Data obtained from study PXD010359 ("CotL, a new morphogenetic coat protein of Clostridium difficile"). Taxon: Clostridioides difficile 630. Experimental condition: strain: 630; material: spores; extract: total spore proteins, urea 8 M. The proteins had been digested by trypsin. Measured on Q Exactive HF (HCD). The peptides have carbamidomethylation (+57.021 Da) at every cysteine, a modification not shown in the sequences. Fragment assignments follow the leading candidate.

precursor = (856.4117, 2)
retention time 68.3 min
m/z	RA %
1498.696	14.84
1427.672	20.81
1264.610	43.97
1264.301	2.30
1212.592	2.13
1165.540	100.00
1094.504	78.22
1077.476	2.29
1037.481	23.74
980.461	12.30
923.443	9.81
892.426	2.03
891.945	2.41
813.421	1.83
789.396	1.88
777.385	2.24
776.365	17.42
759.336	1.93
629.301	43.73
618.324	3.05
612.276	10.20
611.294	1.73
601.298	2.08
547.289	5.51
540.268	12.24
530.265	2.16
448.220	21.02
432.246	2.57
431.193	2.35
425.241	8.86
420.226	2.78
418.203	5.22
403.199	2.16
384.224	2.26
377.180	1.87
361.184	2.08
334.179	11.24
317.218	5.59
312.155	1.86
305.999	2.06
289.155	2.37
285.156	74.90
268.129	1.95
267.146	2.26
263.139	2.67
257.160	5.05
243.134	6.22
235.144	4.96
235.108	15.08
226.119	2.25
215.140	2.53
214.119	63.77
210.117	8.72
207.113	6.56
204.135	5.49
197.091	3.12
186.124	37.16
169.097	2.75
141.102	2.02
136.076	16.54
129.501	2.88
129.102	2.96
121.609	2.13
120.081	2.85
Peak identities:
  361.184 y3 +GRE
  418.203 y4 +G
  629.301 y6 +PN
  776.365 y7 +F
  923.443 y8 +F
  980.461 y9 +G
  1037.481 y10 +G
  1094.504 y11 +G
  1165.540 y12 +A
  1264.610 y13 +V
  1427.672 y14 +Y
  214.119 b2 +NV
  285.156 b3 +A
  448.220 b4 +Y
  547.289 b5 +V
  618.324 b6 +A
  789.396 b9 +GGG
  611.294 y6-H2O
  612.276 y6-NH3
  759.336 y7-NH3
  1077.476 y11-NH3
  197.091 b2-NH3
  267.146 b3-H2O
  268.129 b3-NH3
  431.193 b4-NH3
  530.265 b5-NH3
  601.298 b6-NH3
  186.124 a2
  257.160 a3
  420.226 a4
  207.113 int. AY-CO
  235.108 int. AY
  235.144 int. YV-CO
  263.139 int. YV
  334.179 int. VAY
  120.081 imm. F
  136.076 imm. Y
Proposed peptide: NVAYVAGGGFFPNGGRE (99%)
Modified residues: none
Calculated mass: 1710.8114 Da
Bond coverage: 12 of 16
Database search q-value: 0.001
Species: Clostridioides difficile
Cleavage: one end was not made by the enzyme
Stretches of unproven order: N1-V2, P12-N13, G15-E17